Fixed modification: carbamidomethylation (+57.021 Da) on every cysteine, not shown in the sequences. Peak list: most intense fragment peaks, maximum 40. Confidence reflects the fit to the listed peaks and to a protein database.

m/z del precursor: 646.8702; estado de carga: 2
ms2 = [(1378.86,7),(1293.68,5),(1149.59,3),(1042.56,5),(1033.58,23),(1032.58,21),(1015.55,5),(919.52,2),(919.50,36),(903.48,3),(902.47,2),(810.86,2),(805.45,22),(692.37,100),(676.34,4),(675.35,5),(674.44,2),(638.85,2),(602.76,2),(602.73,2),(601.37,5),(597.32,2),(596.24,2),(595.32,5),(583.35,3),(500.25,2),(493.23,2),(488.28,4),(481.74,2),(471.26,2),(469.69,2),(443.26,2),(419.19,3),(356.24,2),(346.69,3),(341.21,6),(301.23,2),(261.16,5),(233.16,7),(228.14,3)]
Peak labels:
595.32 → y5+
692.37 → y6+
346.69 → y6++
805.45 → y7+
919.50 → y8+
1032.58 → y9+
261.16 → b2+
488.28 → b4+
601.37 → b5+
675.35 → y6-NH3+
902.47 → y8-NH3+
1015.55 → y9-NH3+
471.26 → b4-NH3+
233.16 → a2+
228.14 → LN internal
341.21 → ILN internal
419.19 → PSFS internal
1033.58 → y9+ isotope
Best candidate: FILNLPSFSVR, very high, 99%
PTMs: none
Chemical formula: C62H97N15O15
Calculated monoisotopic mass: 1291.7289 Da
Precursor error: -2.3 ppm
Matched intensity: 81%
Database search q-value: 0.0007
Order not shown by the fragments: F1-I2, S7-R11

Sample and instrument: Proteins were proteolysed with trypsin. Measured on timsTOF Pro.